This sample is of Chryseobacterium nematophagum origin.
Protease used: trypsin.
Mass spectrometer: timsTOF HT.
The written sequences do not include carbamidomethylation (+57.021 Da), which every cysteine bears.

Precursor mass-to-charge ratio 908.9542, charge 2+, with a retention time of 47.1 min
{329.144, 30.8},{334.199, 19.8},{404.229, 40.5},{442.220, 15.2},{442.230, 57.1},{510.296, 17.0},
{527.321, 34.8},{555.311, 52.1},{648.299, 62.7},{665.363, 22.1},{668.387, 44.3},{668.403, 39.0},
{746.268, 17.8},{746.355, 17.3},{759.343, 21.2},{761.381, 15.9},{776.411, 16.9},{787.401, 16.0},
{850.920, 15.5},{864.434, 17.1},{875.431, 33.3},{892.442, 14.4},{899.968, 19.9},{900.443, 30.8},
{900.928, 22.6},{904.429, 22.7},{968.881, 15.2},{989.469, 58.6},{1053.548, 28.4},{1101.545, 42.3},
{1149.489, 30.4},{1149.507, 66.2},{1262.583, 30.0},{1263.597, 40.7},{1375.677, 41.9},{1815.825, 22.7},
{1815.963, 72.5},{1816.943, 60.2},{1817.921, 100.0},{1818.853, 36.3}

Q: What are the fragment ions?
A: 404.229 is y3 | 648.299 is y5 | 761.381 is y6 | 875.431 is y7 | 989.469 is y8 | 1149.507 is y9 | 1262.583 is y10 | 1375.677 is y11 | 329.144 is b3 | 442.230 is b4 | 555.311 is b5 | 668.403 is b6 | 864.434 is y14-H2O^2 | 527.321 is a5 | 900.443 is precursor-NH3^2 | 1263.597 is y10 iso1

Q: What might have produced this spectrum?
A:
- AQELLLCNNIDEAWK	0.99

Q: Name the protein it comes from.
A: Flavin reductase family protein (D1631_15145, A0A3M7TJH5), residues 255 to 269; it is shared, with other genes numbering 1.